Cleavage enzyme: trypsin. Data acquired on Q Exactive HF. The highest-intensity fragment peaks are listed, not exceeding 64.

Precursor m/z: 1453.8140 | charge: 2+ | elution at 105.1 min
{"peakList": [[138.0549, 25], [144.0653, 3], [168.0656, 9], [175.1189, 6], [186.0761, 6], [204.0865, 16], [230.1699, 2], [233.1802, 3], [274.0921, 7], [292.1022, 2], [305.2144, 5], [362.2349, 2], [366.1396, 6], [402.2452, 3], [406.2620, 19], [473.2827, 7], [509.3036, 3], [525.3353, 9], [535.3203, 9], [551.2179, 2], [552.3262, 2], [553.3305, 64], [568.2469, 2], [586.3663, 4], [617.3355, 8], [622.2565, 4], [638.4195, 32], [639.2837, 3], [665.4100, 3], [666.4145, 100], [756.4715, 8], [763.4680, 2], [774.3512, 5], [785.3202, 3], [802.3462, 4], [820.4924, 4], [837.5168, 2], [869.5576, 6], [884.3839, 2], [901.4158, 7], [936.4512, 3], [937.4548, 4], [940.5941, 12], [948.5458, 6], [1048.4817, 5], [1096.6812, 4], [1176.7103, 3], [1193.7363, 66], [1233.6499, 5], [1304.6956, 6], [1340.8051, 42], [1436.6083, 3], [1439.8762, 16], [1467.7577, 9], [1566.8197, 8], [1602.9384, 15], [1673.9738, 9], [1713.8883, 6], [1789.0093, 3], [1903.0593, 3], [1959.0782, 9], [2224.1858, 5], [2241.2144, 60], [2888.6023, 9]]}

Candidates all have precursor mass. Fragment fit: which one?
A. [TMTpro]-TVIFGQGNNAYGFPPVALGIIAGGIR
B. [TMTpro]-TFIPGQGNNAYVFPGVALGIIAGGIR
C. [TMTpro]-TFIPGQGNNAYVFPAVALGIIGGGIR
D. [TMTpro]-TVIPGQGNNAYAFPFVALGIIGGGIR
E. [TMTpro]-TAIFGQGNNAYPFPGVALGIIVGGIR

Chosen: B ([TMTpro]-TFIPGQGNNAYVFPGVALGIIAGGIR). b and y ions with a match: 8 for A, 26 for B, 21 for C, 3 for D and 3 for E.

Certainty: near certain, 99%
Marked peaks: y1+ at 175.1189, whole tag at 305.2144, y4+ at 402.2452, b1+ at 406.2620, y5+ at 473.2827, a2+ at 525.3353, b2-H2O+ at 535.3203, b2+ at 553.3305, internal PGQGNN at 568.2469, y6+ at 586.3663, a3+ at 638.4195, b3+ at 666.4145, y8+ at 756.4715, b4+ at 763.4680, b5+ at 820.4924, y9+ at 869.5576, y10+ at 940.5941, b6+ at 948.5458, y12+ at 1096.6812, y13-NH3+ at 1176.7103, y13+ at 1193.7363, b9+ at 1233.6499, b10+ at 1304.6956, y14+ at 1340.8051, y15+ at 1439.8762, b11+ at 1467.7577, b12+ at 1566.8197, y16+ at 1602.9384, y17+ at 1673.9738, b13+ at 1713.8883, y20+ at 1959.0782, y23-NH3+ at 2224.1858, y23+ at 2241.2144